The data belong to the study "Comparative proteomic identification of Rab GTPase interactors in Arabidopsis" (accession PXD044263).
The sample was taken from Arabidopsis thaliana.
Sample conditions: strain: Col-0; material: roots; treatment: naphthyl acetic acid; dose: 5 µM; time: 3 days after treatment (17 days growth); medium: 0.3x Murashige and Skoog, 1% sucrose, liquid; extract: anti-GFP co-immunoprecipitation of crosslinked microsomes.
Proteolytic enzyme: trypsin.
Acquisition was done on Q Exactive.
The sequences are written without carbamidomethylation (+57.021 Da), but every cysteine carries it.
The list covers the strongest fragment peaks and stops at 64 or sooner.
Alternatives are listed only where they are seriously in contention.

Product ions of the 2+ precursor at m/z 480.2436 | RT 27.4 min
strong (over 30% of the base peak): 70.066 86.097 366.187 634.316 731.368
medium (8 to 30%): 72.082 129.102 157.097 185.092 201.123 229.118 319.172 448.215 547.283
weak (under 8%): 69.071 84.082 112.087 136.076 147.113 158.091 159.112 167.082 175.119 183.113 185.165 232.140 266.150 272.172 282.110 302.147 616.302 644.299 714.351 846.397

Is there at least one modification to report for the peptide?
No reportable modification.

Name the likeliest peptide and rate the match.
#1 IDPSVESGR (99%)

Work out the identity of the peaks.
m/z 70.066: Imm-P
m/z 72.082: Imm-V
m/z 86.097: Imm-L/I
m/z 112.087: Imm-R-NH3
m/z 157.097: int. PS-CO
m/z 158.091: y1-NH3
m/z 167.082: int. PS-H2O
m/z 175.119: y1
m/z 185.092: int. PS
m/z 201.123: a2
m/z 229.118: b2
m/z 232.140: y2
m/z 302.147: y3-NH3
m/z 319.172: y3
m/z 366.187: y7++
m/z 448.215: y4
m/z 547.283: y5
m/z 616.302: y6-H2O
m/z 634.316: y6
m/z 731.368: y7
m/z 846.397: y8